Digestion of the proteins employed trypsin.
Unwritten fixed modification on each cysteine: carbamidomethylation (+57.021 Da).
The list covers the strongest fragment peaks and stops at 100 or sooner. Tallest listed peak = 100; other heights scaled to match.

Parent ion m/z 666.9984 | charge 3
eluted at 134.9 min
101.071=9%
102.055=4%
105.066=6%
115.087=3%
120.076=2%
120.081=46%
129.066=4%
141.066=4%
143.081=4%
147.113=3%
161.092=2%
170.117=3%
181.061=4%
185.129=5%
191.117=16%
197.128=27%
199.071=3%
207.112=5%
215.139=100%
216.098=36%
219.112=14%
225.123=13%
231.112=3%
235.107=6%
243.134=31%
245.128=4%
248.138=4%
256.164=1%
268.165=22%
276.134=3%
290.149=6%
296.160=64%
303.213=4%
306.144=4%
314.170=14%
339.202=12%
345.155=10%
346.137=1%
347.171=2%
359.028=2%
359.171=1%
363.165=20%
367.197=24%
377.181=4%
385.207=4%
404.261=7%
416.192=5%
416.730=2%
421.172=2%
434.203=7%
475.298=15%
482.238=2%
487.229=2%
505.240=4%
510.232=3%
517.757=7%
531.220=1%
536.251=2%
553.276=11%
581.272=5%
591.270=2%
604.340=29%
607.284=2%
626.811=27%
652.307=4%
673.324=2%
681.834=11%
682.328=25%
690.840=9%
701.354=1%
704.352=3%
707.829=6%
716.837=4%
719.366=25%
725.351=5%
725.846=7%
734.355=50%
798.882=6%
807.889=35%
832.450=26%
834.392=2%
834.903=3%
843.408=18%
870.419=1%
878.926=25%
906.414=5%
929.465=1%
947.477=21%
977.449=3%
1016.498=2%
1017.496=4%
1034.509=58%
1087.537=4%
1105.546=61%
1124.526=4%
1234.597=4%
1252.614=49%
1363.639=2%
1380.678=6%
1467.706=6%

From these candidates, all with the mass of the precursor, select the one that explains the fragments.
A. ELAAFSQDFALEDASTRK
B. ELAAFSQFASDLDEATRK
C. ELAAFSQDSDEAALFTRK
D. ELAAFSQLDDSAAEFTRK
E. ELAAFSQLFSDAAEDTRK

Choose B, ELAAFSQFASDLDEATRK.

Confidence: 99%
Ion assignments: 101.071 = immonium Q, 102.055 = a1, 115.087 = int. AA-CO, 120.081 = immonium F, 143.081 = int. AA, 147.113 = y1, 185.129 = int. LA, 191.117 = int. AF-CO, 207.112 = int. FS-CO, 215.139 = a2, 216.098 = int. SQ, 219.112 = int. AF, 225.123 = b2-H2O, 235.107 = int. FS, 243.134 = b2, 248.138 = int. QF-CO, 256.164 = int. LAA, 276.134 = int. QF, 290.149 = int. AAF, 296.160 = b3-H2O, 303.213 = y2, 306.144 = int. AFS, 314.170 = b3, 345.155 = int. FSQ-H2O, 347.171 = int. QFA, 363.165 = int. FSQ, 367.197 = b4-H2O, 377.181 = int. AAFS, 385.207 = b4, 404.261 = y3, 416.730 = y7++, 421.172 = int. FASD, 434.203 = int. AFSQ, 475.298 = y4, 510.232 = int. FSQF, 517.757 = y9++, 553.276 = y10++, 604.340 = y5, 626.811 = y11++, 681.834 = y12-H2O++, 682.328 = y12-NH3++, 690.840 = y12++, 701.354 = y6-H2O, 719.366 = y6, 725.351 = y13-H2O++, 725.846 = y13-NH3++, 734.355 = y13++, 798.882 = y14-H2O++, 807.889 = y14++, 832.450 = y7, 834.903 = y15-NH3++, 843.408 = y15++, 870.419 = y16-NH3++, 878.926 = y16++, 929.465 = y8-H2O, 947.477 = y8, 1016.498 = y9-H2O, 1034.509 = y9, 1087.537 = y10-H2O, 1105.546 = y10, 1234.597 = y11-H2O, 1252.614 = y11, 1363.639 = y12-NH3, 1380.678 = y12, 1467.706 = y13